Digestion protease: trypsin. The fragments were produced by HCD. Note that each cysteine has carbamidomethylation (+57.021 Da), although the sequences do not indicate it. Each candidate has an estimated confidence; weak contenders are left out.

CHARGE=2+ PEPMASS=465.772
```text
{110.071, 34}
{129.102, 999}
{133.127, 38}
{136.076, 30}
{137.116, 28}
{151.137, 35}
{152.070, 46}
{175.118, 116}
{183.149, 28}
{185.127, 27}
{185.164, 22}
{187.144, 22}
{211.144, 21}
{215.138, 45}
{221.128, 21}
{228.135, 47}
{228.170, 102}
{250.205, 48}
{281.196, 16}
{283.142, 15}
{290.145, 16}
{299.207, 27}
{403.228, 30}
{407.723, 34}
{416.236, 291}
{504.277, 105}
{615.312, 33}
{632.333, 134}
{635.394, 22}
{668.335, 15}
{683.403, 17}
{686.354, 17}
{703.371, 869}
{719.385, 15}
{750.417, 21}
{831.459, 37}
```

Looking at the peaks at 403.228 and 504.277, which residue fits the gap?
Peak-to-peak difference 101.049; matches threonine (T), residue mass 101.048.

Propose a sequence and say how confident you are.
VKAQTIDR, probability 99%

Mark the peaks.
175.118: y1 +R
290.145: y2 +D
403.228: y3 +I
504.277: y4 +T
632.333: y5 +Q
703.371: y6 +A
831.459: y7 +K
416.236: y7 2+
228.170: b2 +VK
299.207: b3 +A
615.312: y5-NH3
407.723: y7-NH3 2+
211.144: b2-NH3
281.196: b3-H2O
187.144: internal-TI-CO
215.138: internal-TI

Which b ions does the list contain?
b2 and b3.